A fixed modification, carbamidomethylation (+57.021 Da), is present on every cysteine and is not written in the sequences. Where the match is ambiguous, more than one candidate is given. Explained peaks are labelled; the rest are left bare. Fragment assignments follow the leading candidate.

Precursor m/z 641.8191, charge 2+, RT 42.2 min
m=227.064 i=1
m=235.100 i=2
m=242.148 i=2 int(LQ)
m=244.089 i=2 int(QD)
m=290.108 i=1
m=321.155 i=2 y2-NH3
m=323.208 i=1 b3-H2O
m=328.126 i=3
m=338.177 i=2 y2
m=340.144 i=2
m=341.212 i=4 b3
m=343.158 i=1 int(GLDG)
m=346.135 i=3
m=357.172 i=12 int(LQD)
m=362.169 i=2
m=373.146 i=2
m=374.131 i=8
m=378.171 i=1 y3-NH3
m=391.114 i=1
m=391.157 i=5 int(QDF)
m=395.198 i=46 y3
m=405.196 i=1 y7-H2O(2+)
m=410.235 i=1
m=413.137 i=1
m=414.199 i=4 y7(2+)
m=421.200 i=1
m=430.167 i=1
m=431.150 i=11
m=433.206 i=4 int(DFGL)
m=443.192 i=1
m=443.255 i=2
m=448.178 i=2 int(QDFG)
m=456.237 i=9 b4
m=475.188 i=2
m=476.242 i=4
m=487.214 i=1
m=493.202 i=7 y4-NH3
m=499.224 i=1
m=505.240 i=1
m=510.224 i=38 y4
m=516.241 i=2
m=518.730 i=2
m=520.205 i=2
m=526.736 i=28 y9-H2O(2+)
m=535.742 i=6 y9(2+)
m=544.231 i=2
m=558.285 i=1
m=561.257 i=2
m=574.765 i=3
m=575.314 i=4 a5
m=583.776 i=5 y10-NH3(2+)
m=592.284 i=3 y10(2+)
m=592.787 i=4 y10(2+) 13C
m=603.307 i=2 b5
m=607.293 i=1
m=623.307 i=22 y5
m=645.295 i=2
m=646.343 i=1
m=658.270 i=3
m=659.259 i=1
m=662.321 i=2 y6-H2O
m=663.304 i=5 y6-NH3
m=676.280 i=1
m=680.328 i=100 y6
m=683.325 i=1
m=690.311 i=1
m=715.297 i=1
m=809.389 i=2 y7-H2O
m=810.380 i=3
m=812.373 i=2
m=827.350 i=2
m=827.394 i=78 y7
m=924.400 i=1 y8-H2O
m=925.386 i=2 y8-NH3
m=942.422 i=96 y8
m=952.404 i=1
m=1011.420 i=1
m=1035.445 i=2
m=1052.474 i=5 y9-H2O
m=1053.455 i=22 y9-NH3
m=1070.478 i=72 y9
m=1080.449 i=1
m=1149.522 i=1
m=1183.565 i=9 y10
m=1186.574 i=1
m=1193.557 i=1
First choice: VLQDFGLDGYR
Estimated probability: 0.99
Next best: none
Modified residues: none
Molecular formula: C58H87N15O18
Calculated mass: 1281.6354 Da
Error: -9.1 ppm
Share of listed intensity explained: 86%
Backbone bonds with an ion: 9 of 10
Order taken from the database: Y10-R11

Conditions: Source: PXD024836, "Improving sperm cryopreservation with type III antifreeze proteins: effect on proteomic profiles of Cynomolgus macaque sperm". Conditions of this sample: organism: Macaca fascicularis; material: sperm. Digestion was done with trypsin. The mass spectrometer was timsTOF Pro.